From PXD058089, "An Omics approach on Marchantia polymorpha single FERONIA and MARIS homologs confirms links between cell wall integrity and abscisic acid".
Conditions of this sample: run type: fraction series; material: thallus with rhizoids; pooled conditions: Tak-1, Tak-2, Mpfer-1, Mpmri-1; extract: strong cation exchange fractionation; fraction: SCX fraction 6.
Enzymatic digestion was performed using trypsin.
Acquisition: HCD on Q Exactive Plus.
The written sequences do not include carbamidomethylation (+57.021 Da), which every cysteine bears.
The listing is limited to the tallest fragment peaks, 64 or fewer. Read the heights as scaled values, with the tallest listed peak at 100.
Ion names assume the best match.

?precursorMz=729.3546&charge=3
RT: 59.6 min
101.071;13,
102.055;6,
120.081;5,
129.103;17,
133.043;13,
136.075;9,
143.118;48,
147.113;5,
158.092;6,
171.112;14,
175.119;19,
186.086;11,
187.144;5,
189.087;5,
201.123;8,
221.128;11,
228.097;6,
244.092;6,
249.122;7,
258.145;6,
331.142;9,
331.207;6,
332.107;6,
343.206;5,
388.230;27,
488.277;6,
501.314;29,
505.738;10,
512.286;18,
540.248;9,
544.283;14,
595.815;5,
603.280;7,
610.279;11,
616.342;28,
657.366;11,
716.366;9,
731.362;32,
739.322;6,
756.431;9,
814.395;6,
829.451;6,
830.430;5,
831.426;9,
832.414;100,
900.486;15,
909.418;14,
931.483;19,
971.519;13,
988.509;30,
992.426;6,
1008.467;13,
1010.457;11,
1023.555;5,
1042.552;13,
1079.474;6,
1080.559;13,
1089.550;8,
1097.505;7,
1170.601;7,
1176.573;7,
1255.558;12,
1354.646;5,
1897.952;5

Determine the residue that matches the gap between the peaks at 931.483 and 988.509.
The residue mass of glycine (G) is 57.021, which matches the gap of 57.026.

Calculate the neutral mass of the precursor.
By the relation M = (m/z − 1.00728) × 3, M is 2185.042 Da.

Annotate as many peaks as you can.
102.06 (immonium E); 133.04 (immonium C(cam)); 143.12 (a2); 158.09 (y1-NH3); 171.11 (b2); 175.12 (y1); 189.09 (internal-TS); 201.12 (internal-VT); 244.09 (internal-NE); 258.15 (internal-TGV); 331.14 (b3); 331.21 (y3); 332.11 (internal-TN(deam)D); 388.23 (y4); 501.31 (y5); 505.74 (b9^2+); 540.25 (b10-H2O^2+); 616.34 (y6); 731.36 (y7); 814.40 (y8-H2O); 832.41 (y8); 909.42 (b8); 931.48 (y9); 988.51 (y10); 1008.47 (y19^2+); 1010.46 (b9); 1079.47 (b10-H2O); 1089.55 (y11); 1097.51 (b10); 1176.57 (y12); 1255.56 (b12); 1354.65 (b13)

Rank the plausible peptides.
AVCVVHNETSTGVTN(deam)DIGGVR
Posterior probability: 99%
Not ruled out: none